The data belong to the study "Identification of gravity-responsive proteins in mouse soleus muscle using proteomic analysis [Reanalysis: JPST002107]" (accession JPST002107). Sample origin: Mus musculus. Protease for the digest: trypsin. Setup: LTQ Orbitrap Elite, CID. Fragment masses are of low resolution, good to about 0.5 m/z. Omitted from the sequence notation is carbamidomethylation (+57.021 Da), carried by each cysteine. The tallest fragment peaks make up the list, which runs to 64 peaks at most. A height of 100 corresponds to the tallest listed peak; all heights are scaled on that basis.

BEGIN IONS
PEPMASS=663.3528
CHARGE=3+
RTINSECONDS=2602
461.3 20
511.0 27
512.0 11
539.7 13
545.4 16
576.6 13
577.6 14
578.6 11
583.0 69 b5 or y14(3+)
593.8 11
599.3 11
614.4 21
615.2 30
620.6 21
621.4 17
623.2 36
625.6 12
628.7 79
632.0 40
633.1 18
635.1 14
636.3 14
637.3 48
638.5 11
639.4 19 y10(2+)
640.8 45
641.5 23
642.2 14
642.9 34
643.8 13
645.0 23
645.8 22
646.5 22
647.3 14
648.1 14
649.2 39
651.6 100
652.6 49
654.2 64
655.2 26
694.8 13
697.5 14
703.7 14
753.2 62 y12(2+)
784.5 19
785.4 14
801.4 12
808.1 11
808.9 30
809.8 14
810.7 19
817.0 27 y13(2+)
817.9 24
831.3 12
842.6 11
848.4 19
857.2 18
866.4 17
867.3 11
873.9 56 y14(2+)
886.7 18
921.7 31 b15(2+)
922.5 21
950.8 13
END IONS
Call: EIIQVQKEVHEELHEK [confident]
Modifications: none; Theoretical neutral mass: 1987.0375 Da; Matched intensity: 17%; From protein: Titin (Ttn, A2ASS6); Protein positions: 10035-10050; Species: Mus musculus; Precursor neutral mass: 1987.037 Da; Stretches of unproven order: E1-I2, V5-Q6, K7-E15